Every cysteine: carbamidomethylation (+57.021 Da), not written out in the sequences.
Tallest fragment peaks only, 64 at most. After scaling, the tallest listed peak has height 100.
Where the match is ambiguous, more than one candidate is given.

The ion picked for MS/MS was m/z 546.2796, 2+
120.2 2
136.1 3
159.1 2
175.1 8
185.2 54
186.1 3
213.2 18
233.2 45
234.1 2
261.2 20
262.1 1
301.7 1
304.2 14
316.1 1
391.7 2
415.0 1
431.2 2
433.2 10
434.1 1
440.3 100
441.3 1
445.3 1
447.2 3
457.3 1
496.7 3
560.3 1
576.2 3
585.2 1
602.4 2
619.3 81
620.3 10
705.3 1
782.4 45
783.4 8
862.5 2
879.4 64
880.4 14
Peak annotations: y1 at 175.1 | y2 at 304.2 | y3 at 433.2 | y4 at 619.3 | y5 at 782.4 | y5^2 at 391.7 | y6 at 879.4 | y6^2 at 440.3 | y7^2 at 496.7 | b2 at 213.2 | a2 at 185.2 | immonium Y at 136.1 | immonium W at 159.1 | y3+i at 434.1 | y4+i at 620.3 | y5+i at 783.4 | y6+i at 880.4
Putative peptide: VLPYWEER (0.99)
Explained intensity: 82% | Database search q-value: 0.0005

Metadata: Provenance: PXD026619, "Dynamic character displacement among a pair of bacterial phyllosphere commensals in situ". Species listed for the study: Rhizobium sp. Leaf68 and Sphingomonas sp. Leaf257. The peptides result from digestion with trypsin. Which instrument and fragmentation? Orbitrap Fusion and HCD. The fragment scans are low resolution (about ±0.5 m/z).